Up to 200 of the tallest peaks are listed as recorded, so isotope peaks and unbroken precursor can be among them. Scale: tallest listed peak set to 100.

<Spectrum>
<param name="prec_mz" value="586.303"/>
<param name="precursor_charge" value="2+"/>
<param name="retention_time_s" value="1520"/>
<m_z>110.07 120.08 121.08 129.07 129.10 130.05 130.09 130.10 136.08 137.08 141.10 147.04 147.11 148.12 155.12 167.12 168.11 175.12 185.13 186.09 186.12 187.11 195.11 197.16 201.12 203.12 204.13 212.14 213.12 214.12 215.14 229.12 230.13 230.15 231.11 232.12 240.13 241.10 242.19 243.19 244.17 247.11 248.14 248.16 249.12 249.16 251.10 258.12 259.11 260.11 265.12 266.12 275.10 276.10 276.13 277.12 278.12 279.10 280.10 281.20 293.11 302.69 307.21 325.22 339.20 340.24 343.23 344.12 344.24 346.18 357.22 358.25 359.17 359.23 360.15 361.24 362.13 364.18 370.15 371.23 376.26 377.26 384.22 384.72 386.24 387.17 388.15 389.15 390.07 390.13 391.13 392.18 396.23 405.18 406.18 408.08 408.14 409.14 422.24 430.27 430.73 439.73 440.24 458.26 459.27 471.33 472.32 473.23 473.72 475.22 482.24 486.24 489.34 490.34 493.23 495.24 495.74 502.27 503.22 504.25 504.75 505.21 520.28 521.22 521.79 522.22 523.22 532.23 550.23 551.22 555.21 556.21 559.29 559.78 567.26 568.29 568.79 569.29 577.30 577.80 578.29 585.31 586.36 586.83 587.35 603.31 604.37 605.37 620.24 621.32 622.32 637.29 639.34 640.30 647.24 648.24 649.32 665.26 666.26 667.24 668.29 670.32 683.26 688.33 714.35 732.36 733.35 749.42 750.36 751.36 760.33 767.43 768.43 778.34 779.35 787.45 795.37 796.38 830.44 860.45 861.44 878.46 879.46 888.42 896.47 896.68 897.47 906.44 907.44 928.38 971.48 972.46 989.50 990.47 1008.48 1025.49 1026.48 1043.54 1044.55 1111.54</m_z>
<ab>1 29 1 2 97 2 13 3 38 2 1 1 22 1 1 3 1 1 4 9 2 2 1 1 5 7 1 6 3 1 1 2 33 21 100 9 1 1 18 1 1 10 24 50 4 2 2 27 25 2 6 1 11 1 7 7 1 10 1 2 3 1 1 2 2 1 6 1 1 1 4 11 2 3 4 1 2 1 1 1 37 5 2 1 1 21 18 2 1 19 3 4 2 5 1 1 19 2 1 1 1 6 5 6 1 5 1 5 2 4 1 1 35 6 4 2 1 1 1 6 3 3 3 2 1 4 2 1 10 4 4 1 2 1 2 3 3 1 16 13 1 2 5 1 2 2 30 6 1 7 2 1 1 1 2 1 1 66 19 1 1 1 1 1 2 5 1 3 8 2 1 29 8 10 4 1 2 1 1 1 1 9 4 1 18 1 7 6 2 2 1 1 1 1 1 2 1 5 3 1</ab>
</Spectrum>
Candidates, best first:
1. QFEYDIKTK (confident, 99%)
Intensity explained: 72% | Observed mass: 1170.591 Da
Assignments:
| m/z | ion |
|---|---|
| 120.08 | Imm-F |
| 121.08 | Imm-F+i |
| 129.10 | y1-H2O |
| 130.09 | y1-NH3 |
| 130.10 | y1-H2O+i |
| 136.08 | Imm-Y |
| 137.08 | Imm-Y+i |
| 147.11 | y1 |
| 148.12 | y1+i |
| 201.12 | int(DI-CO) |
| 229.12 | int(DI) |
| 230.15 | y2-H2O |
| 242.19 | int(IK) |
| 243.19 | int(IK)+i |
| 248.14 | a2 |
| 248.16 | y2 |
| 249.16 | y2+i |
| 251.10 | int(YD-CO) |
| 258.12 | b2-H2O |
| 259.11 | b2-NH3 |
| 260.11 | b2-NH3+i |
| 265.12 | int(EY-CO) |
| 275.10 | int(EY-H2O) |
| 276.13 | b2 |
| 277.12 | int(FE) |
| 278.12 | int(FE)+i |
| 279.10 | int(YD) |
| 280.10 | int(YD)+i |
| 293.11 | int(EY) |
| 302.69 | y5²⁺ |
| 325.22 | int(IKT-H2O) |
| 343.23 | int(IKT) |
| 344.24 | int(IKT)+i |
| 357.22 | int(DIK) |
| 358.25 | y3-H2O |
| 376.26 | y3 |
| 377.26 | y3+i |
| 384.22 | y6²⁺ |
| 384.72 | y6²⁺+i |
| 387.17 | b3-H2O |
| 388.15 | b3-NH3 |
| 389.15 | b3-NH3+i |
| 390.13 | int(EYD-H2O) |
| 391.13 | int(EYD-H2O)+i |
| 392.18 | int(YDI) |
| 405.18 | b3 |
| 406.18 | b3+i |
| 408.14 | int(EYD) |
| 409.14 | int(EYD)+i |
| 439.73 | y7-H2O²⁺ |
| 458.26 | int(DIKT) |
| 459.27 | int(DIKT)+i |
| 471.33 | y4-H2O |
| 489.34 | y4 |
| 490.34 | y4+i |
| 504.25 | b8-H2O²⁺ |
| 504.75 | b8-H2O²⁺+i |
| 520.28 | int(YDIK) |
| 550.23 | b4-H2O |
| 555.21 | int(FEYD) |
| 556.21 | int(FEYD)+i |
| 577.30 | p-H2O²⁺ |
| 577.80 | p-H2O²⁺+i |
| 578.29 | p-H2O²⁺+2i |
| 604.37 | y5 |
| 605.37 | y5+i |
| 665.26 | b5-H2O |
| 666.26 | b5-H2O+i |
| 683.26 | b5 |
| 749.42 | y6-H2O |
| 767.43 | y6 |
| 768.43 | y6+i |
| 778.34 | b6-H2O |
| 779.35 | b6-H2O+i |
| 878.46 | y7-H2O |
| 896.47 | y7 |
| 897.47 | y7+i |
| 906.44 | b7-H2O |
| 907.44 | b7-H2O+i |
| 1008.48 | b8-NH3 |
| 1025.49 | b8 |
| 1043.54 | y8 |
| 1044.55 | y8+i |

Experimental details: Conditions of this sample: run type: standard. Which fragmentation method? HCD. Source: synthetic peptides.